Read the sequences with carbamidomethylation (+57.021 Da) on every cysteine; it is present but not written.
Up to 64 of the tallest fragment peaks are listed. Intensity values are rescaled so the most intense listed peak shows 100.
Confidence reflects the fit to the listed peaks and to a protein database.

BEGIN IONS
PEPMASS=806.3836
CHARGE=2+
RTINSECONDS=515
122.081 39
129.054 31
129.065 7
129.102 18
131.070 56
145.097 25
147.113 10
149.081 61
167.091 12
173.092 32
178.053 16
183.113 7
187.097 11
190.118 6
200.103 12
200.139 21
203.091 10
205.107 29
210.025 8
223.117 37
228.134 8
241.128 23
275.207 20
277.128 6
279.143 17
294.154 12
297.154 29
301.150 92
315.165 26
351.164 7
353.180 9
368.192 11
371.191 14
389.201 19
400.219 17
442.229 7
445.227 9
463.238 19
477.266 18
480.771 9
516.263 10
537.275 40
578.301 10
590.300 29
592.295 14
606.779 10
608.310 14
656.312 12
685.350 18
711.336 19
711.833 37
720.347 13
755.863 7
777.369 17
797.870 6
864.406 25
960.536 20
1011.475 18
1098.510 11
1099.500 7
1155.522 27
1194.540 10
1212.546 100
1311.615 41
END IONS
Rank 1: TAQVGGSFSGQDSDKK (prob. 0.99)
Modifications: none
Calculated monoisotopic mass: 1610.7536 Da
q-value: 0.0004
Measured neutral mass: 1610.753 Da
Interpreted peaks:
mz,ion
1212.55,y12
301.15,b3
1311.62,y13
711.83,y14-NH3++
173.09,b2
1155.52,y11
145.10,a2
864.41,y8
200.14,int. QV-CO
275.21,y2
711.34,y14-H2O++
129.10,y1-H2O
477.27,y4
1011.48,y9
777.37,y7
400.22,b4
592.30,y5
720.35,y6
656.31,y13++
200.10,int. AQ
1098.51,y10
1194.54,y12-H2O
147.11,y1
606.78,y12++
228.13,int. QV
755.86,y15++
797.87,parent-NH3++

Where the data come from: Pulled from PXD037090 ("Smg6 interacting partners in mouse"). The biological material was derived from Mus musculus. Recorded for this sample: material: testis lysate; treatment: immunoprecipitation with anti-SMG7. Enzyme used for proteolysis: trypsin. The mass spectrometer used was LTQ Orbitrap Elite, with HCD as the fragmentation method.